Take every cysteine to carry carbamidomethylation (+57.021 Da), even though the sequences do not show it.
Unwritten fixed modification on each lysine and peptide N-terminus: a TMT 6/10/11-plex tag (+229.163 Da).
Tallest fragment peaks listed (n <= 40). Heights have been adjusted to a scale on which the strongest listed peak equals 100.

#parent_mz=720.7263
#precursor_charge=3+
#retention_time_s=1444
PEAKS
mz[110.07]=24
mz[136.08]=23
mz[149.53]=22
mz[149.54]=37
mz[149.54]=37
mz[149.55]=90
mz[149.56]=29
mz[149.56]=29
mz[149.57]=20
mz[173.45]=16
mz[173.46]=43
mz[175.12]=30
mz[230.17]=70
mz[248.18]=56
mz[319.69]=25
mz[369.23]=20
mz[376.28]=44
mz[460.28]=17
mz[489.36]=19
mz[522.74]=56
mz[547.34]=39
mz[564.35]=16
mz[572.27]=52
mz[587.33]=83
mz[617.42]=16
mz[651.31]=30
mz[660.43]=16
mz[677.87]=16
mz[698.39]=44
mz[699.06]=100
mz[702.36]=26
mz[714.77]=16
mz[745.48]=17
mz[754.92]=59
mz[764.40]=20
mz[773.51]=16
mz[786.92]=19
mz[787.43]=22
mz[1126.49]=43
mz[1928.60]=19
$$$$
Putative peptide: QHSNSNM[Oxidation]VIMLIGNK (confidence 0.90)
Theoretical neutral mass: 2159.1597 Da | Precursor mass error: -1.2 ppm | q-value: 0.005 | Neutral mass: 2159.157 Da
Peak annotations: 110.07 = H immonium | 230.17 = cleaved tag | 376.28 = y1 | 522.74 = b7 2+ | 547.34 = y3 | 572.27 = b8 2+ | 660.43 = y4 | 773.51 = y5

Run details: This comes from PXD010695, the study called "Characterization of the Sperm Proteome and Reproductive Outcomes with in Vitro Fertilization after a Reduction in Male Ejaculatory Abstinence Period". Sample from Homo sapiens. Experimental condition: material: sperm from semen; clinical group: normal. Proteolysis: trypsin. Instrument used: Orbitrap Fusion. Fragmentation used: HCD.